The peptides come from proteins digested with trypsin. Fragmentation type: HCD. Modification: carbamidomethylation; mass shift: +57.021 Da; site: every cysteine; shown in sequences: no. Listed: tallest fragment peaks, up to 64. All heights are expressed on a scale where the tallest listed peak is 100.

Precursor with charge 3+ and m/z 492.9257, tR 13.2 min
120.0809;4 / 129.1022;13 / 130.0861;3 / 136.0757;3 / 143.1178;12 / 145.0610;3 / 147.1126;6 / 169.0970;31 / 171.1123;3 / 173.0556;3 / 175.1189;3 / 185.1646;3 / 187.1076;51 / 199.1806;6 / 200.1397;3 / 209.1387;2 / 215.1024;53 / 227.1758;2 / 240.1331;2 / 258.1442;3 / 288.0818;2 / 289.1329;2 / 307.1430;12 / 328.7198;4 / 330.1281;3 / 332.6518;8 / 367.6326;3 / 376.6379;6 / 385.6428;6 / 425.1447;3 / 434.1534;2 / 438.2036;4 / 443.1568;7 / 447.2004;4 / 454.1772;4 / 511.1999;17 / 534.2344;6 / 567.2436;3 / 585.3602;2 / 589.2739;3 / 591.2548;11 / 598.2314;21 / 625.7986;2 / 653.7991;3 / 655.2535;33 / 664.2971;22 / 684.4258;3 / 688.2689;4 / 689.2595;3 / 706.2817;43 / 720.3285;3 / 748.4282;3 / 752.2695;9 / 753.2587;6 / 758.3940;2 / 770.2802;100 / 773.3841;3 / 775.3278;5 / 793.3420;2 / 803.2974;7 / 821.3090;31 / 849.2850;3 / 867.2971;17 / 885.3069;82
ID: ILKETVEPEM[Dioxidation]QK
Conf.: 0.40
Observed mass: 1475.755 Da
Ion assignments: [(147.1126, "y1 +K"), (438.2036, "y3 +M[Dioxidation]Q"), (567.2436, "y4 +E"), (664.2971, "y5 +P"), (332.6518, "y5²⁺"), (793.3420, "y6 +E"), (625.7986, "y10²⁺"), (227.1758, "b2 +IL"), (585.3602, "b5 +KET"), (684.4258, "b6 +V"), (129.1022, "y1-H2O"), (130.0861, "y1-NH3"), (258.1442, "y2-NH3"), (775.3278, "y6-H2O"), (199.1806, "a2")]